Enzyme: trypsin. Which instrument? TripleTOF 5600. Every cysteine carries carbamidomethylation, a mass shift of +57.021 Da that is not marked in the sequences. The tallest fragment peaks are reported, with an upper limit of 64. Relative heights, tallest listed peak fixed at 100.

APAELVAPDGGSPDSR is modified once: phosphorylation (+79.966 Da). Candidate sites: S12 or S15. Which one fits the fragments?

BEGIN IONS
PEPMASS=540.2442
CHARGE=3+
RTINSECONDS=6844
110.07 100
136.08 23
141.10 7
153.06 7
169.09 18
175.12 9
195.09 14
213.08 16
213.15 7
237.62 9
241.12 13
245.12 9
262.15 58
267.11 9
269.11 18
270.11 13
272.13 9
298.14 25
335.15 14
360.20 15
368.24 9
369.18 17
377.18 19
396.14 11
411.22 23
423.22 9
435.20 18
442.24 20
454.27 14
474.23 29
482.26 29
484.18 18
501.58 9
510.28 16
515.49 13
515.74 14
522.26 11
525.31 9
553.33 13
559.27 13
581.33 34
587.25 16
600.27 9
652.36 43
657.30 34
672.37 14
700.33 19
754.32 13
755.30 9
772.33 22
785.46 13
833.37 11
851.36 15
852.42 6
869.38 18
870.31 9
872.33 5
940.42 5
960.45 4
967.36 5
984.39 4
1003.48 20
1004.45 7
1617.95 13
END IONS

The site is S12, that is, APAELVAPDGGS[+79.9663]PDSR. Agreement with y_2 at 262.15, y_3 at 377.18 and y_4 at 474.23 is found for S12 but not for S15.

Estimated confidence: 99%
Annotated peaks: 262.15 (y_2); 652.36 (b_7); 581.33 (b_6); 657.30 (y_7-H3PO4); 482.26 (b_5); 474.23 (y_4); 298.14 (int PAE); 772.33 (y_8-H3PO4); 377.18 (y_3); 169.09 (b_2); 435.20 (y_9-H3PO4++); 484.18 (y_9++); 869.38 (y_9-H3PO4); 369.18 (b_4); 454.27 (a_5); 270.11 (int PDG); 175.12 (y_1); 237.62 (y_4++); 245.12 (y_2-NH3); 272.13 (y_5-H3PO4++); 600.27 (y_6-H3PO4); 870.31 (y_8); 141.10 (a_2); 940.42 (y_10-H3PO4); 967.36 (y_9)